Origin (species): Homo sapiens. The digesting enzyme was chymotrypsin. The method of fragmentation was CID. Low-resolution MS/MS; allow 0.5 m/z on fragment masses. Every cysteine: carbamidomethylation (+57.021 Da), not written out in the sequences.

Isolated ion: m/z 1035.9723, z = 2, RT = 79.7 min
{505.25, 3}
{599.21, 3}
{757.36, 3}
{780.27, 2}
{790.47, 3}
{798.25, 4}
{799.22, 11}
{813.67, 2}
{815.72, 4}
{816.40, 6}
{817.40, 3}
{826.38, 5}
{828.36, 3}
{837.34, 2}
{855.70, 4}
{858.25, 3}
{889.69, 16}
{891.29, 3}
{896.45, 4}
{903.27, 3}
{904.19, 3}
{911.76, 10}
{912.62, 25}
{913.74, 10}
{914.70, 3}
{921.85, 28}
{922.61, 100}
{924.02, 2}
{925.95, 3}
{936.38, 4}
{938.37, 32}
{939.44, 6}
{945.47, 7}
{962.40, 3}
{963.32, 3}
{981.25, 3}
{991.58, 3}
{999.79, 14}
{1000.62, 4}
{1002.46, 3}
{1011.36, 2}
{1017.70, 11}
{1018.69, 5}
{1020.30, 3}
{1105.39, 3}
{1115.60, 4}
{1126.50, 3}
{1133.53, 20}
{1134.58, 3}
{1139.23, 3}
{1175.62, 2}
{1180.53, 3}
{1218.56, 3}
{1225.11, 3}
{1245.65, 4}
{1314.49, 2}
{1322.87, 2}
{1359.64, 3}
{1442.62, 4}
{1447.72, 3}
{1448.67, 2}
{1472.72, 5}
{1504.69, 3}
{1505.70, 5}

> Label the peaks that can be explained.
599.21 is y4+; 938.37 is y7+; 1126.50 is y9+; 1314.49 is y11+; 1442.62 is y12+; 757.36 is b7+; 945.47 is b9+; 1002.46 is b10+; 1133.53 is b11+; 1359.64 is b13+; 1472.72 is b14+; 1115.60 is b11-H2O+; 939.44 is y7+ isotope; 1134.58 is b11+ isotope

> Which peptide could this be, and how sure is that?
ELTEGVKTSGMPEICQEY
Est. probability: 0.99

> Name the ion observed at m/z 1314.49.
m/z 1314.49 corresponds to y11+, i.e. the last 11 residues (TSGMPEICQEY), charge 1+.

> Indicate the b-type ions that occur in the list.
b7, b9, b10, b11, b13 and b14.

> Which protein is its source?
Desmoglein-1 (DSG1, Q02413), residues 655 to 672.

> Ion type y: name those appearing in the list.
y4, y7, y9, y11 and y12.